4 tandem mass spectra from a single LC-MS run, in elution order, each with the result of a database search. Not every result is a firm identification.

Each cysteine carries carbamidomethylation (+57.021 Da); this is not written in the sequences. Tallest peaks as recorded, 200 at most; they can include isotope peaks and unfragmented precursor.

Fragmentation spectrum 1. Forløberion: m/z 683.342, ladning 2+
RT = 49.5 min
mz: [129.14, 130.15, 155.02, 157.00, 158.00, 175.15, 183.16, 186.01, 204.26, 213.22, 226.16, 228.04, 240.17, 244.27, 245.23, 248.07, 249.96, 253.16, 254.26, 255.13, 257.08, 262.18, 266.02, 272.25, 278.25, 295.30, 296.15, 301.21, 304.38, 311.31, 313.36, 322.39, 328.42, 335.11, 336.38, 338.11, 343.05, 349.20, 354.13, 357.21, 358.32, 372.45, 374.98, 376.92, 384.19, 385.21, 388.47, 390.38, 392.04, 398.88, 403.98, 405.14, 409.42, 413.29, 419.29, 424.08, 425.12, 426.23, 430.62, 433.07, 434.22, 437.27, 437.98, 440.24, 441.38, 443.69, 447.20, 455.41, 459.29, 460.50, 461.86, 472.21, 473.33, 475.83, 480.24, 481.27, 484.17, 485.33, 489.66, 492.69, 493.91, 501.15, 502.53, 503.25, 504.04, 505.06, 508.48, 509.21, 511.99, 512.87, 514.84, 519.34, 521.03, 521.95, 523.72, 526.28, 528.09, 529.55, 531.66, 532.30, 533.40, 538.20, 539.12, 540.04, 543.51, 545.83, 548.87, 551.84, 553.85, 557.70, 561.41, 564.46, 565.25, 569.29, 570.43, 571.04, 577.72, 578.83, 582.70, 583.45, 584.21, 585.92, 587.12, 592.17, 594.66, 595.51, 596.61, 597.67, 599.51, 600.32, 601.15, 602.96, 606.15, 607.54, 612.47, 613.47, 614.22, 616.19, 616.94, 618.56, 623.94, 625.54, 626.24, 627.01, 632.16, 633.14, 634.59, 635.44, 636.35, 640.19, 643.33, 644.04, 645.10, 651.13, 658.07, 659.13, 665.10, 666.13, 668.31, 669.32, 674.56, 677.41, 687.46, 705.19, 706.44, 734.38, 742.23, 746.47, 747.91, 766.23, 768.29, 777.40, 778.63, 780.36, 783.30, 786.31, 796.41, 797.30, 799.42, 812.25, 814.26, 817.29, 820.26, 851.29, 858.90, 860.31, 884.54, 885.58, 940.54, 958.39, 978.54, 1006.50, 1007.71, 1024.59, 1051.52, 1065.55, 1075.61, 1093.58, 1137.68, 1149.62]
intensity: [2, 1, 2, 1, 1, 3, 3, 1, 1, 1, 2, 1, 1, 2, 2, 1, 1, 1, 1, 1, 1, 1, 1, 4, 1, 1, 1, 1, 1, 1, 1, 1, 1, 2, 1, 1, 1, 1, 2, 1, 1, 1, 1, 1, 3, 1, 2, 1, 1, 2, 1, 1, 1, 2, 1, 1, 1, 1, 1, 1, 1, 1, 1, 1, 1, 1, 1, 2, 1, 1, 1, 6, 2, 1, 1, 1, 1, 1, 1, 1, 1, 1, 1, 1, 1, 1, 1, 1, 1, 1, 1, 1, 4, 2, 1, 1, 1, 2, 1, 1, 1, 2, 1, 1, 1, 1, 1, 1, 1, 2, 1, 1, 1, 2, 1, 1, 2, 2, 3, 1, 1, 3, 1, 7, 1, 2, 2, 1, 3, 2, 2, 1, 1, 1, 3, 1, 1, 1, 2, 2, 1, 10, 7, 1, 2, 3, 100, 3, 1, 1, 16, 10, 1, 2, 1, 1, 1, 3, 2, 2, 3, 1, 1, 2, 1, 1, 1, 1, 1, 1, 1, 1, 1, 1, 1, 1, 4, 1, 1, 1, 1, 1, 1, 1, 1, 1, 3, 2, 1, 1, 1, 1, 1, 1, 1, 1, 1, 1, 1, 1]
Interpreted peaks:
175.15	y1+ +R
472.21	y4+ +PLS
599.51	b5+
244.27	y2-H2O+
669.32	y6-H3PO4+
884.54	y8-H3PO4+
668.31	b6-H3PO4+
796.41	b7-H3PO4+
634.59	p-H3PO4++
674.56	p-H2O++
473.33	y4+ M+1
797.30	b7-H3PO4+ M+1
885.58	y8-H3PO4+ M+1
Interpretation: LNRTNS(+79.97)QPLSR [98%]
Backbone bonds with an ion: 3 of 10; Protein match: Phosphatidylinositol 4-kinase PIK1 (PIK1, P39104); Order taken from the database: L1-N5, S6-Q7, P8-S10

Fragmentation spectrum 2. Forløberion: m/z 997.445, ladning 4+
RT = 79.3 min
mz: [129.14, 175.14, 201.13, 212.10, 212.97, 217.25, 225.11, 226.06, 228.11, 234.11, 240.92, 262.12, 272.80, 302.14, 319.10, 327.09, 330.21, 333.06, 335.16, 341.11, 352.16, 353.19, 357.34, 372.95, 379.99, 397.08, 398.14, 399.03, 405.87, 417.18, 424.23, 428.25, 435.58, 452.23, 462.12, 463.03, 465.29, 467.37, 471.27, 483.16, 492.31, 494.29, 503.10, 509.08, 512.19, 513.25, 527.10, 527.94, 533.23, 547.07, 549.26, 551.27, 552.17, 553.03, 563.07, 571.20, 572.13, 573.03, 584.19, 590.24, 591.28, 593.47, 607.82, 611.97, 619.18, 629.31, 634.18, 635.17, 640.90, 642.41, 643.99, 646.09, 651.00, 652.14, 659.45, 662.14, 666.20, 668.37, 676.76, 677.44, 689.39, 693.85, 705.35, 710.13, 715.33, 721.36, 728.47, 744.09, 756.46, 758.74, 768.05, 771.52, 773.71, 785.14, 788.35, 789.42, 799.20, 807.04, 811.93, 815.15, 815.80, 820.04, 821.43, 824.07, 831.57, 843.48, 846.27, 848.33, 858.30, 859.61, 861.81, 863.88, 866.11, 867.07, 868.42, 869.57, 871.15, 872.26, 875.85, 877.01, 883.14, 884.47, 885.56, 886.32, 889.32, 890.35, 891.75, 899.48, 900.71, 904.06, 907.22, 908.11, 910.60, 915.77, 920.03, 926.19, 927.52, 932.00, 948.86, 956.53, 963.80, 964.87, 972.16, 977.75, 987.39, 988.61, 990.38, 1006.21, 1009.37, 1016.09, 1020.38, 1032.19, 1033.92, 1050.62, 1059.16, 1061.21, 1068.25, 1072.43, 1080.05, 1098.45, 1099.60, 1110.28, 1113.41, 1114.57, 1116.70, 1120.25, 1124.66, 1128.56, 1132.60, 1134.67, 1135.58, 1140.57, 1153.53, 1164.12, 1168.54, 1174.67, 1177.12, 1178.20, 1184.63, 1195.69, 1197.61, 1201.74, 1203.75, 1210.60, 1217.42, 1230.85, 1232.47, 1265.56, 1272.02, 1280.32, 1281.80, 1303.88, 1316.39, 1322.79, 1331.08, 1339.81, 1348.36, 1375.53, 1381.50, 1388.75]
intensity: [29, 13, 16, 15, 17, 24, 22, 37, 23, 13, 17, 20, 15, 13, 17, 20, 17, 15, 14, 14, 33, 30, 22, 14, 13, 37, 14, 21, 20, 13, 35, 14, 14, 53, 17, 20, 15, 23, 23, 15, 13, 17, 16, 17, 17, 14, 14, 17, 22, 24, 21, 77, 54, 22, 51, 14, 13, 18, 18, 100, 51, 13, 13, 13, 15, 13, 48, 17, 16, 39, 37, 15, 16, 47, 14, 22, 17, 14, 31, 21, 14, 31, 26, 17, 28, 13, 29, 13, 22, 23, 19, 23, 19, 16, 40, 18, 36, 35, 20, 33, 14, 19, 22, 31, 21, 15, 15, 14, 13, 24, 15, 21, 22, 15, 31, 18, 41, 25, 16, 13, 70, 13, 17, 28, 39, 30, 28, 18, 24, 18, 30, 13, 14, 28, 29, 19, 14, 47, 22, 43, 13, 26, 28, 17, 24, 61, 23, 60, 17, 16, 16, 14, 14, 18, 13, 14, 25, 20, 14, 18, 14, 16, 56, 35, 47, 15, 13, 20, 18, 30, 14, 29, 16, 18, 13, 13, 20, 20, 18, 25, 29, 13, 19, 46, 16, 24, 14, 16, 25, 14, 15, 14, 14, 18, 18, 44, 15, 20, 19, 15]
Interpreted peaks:
175.14	y1+ +R
262.12	y2+ +S
319.10	y3+ +G
590.24	y6+ +PSS
886.32	y8+ +ES(+79.97)
987.39	y9+ +T
225.11	b2+ +HS
452.23	b5+ +AGV
551.27	b6+ +V
1113.41	b11+
302.14	y3-NH3+
788.35	y8-H3PO4+
889.32	y9-H3PO4+
533.23	b6-H2O+
591.28	y6+ M+1
789.42	y8-H3PO4+ M+1
1114.57	b11+ M+1
Interpretation: HSAGVVTCADDVSGDGSGGDTKKEEDVVQVTES(+79.97)PSSGSR [85%]
Backbone bonds with an ion: 10 of 38; Protein match: Proline-specific permease (PUT4, P15380); Order taken from the database: H1-S2, A3-V5, T7-D11, V12-V30, E32-S33, P34-S36

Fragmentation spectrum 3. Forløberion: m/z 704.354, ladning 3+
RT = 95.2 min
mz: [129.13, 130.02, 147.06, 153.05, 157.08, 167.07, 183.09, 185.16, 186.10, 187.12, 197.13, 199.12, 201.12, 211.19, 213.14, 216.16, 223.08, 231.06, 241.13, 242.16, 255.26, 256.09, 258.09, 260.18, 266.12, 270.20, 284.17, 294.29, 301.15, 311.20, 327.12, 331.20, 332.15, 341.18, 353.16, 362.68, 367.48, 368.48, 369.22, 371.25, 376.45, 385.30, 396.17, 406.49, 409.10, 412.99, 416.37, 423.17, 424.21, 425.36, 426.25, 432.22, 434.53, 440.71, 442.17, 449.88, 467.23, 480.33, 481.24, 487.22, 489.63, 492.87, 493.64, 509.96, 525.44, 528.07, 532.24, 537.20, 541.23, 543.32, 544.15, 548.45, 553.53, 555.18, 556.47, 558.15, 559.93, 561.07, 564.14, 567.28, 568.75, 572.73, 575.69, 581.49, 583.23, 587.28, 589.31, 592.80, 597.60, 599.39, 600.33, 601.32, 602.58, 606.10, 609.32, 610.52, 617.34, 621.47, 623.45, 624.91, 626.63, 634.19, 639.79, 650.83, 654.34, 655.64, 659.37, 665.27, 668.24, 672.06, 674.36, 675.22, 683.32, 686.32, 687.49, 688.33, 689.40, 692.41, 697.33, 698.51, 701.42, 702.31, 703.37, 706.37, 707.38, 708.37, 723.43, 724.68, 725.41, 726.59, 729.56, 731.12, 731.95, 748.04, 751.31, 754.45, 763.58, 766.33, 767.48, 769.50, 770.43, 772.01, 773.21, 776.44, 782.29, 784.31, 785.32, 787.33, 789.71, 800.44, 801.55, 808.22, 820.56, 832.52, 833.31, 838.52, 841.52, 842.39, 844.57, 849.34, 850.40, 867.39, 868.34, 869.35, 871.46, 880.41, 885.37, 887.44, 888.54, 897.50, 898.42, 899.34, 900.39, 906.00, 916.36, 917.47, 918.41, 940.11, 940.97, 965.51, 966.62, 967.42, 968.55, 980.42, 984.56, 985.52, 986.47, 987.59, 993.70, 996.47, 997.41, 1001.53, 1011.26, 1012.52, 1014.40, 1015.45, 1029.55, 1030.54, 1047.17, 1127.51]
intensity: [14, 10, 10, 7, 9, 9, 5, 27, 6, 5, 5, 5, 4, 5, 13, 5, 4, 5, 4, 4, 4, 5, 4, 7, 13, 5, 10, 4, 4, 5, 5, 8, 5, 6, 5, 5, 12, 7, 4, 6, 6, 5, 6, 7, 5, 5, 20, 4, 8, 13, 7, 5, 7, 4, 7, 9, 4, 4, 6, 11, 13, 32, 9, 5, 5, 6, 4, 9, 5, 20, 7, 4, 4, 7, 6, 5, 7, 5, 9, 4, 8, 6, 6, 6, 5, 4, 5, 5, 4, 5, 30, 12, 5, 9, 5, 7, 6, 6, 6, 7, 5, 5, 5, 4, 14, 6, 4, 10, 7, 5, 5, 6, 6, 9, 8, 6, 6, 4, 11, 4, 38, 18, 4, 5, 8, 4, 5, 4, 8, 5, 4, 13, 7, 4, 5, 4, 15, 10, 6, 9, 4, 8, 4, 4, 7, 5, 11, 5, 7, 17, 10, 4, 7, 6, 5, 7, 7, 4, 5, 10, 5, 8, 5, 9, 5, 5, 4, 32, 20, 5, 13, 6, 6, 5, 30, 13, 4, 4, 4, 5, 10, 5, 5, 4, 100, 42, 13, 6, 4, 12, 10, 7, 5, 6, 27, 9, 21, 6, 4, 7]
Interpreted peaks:
147.06	y1+ +K
260.18	y2+ +L
331.20	y3+ +A
543.32	y5+ +PD
600.33	y6+ +G
701.42	y7+ +T
800.44	y8+ +V
887.44	y9+ +S
984.56	y10+ +P
492.87	y10++
416.37	b4+
583.23	b5+ +S(+79.97)
697.33	b6+ +N
885.37	b8+ +ST
1014.40	b9+ +E
1127.51	b10+ +I
785.32	b15++
129.13	y1-H2O+
686.32	b7-H3PO4+
766.33	b7-H2O+
916.36	b9-H3PO4+
996.47	b9-H2O+
1029.55	b10-H3PO4+
564.14	b10++ or b11-H3PO4++
544.15	y5+ M+1
601.32	y6+ M+1
698.51	b6+ M+1
702.31	y7+ M+1
767.48	b7-H2O+ M+1
801.55	y8+ M+1
888.54	y9+ M+1
917.47	b9-H3PO4+ M+1
985.52	y10+ M+1
1015.45	b9+ M+1
1030.54	b10-H3PO4+ M+1
Interpretation: KISSS(+79.97)NSTEIPSVTGPDALK [35%]; alternatively KISSSNS(+79.97)TEIPSVTGPDALK [30%]; alternatively KIS(+79.97)SSNSTEIPSVTGPDALK [15%]; alternatively KISS(+79.97)SNSTEIPSVTGPDALK [15%]
Same sequence; the site is what is uncertain.
Protein match: SAGA complex/transcription factor TFIID complex subunit TAF12 (TAF12, Q03761)

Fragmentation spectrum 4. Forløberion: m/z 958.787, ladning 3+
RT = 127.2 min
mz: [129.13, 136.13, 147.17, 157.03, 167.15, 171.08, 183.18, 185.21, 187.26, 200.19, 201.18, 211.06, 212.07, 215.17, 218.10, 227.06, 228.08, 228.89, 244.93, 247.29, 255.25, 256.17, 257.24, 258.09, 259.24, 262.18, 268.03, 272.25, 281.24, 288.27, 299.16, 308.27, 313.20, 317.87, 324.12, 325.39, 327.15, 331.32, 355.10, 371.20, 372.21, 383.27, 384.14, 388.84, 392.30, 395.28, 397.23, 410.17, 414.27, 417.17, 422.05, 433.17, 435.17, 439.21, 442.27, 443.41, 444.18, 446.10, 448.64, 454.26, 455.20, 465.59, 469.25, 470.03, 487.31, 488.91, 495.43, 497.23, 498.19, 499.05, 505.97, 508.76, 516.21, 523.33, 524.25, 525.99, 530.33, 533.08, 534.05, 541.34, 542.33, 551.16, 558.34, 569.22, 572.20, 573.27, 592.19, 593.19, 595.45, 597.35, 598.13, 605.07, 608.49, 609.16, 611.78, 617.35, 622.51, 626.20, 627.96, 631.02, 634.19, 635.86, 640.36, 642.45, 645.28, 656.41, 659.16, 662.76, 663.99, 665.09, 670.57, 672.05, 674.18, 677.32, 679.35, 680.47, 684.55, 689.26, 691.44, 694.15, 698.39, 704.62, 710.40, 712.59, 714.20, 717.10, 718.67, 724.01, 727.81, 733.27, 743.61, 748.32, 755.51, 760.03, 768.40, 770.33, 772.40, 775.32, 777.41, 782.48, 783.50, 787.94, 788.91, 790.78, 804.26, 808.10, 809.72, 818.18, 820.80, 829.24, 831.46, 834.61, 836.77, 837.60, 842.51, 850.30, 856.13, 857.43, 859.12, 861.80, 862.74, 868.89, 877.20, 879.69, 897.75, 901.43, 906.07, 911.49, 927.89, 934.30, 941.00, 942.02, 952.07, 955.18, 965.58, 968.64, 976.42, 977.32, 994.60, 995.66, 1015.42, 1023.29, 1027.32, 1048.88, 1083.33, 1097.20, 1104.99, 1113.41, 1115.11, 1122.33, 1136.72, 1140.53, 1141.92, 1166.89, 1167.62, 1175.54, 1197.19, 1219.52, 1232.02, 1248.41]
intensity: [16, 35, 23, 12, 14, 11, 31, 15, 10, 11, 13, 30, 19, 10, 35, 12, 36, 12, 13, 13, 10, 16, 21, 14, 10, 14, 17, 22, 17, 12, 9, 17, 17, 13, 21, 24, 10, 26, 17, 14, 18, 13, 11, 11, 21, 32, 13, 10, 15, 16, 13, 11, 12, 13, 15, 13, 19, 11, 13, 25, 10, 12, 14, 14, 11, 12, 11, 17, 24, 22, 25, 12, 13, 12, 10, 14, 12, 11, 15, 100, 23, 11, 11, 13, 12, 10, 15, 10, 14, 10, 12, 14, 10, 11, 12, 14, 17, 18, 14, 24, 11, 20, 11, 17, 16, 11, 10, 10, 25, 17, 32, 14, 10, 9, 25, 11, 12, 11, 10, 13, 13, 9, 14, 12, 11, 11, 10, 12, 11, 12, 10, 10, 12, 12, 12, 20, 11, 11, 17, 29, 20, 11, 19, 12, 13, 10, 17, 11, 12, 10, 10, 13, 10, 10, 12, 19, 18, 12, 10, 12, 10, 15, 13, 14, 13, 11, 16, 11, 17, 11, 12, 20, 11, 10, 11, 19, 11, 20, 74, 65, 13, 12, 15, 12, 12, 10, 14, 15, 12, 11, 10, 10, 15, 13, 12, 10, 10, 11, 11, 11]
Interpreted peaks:
147.17	y1+ +K
218.10	y2+ +A
331.32	y3+ +I
541.34	y5+ +PL
670.57	y6+ +E
994.60	y9+ +PNL
228.08	b2+ +VQ
136.13	imm Y
542.33	y5+ M+1
Interpretation: VQSQS(+79.97)NYGIYSSDAQGDPNLEPLIAK [30%]; alternatively VQS(+79.97)QSNYGIYSSDAQGDPNLEPLIAK [25%]; alternatively VQSQSNYGIYS(+79.97)SDAQGDPNLEPLIAK [20%]; alternatively VQSQSNYGIYSS(+79.97)DAQGDPNLEPLIAK [20%]
Same sequence; the site is what is uncertain.
Protein match: Mediator of RNA polymerase II transcription subunit 5 (NUT1, P53114)

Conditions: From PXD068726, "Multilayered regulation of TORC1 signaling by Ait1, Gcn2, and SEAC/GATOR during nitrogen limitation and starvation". The specimen is from Saccharomyces cerevisiae. Digestion was done with trypsin. Instrument used: Orbitrap Fusion Lumos. Low-resolution MS/MS; allow 0.5 m/z on fragment masses.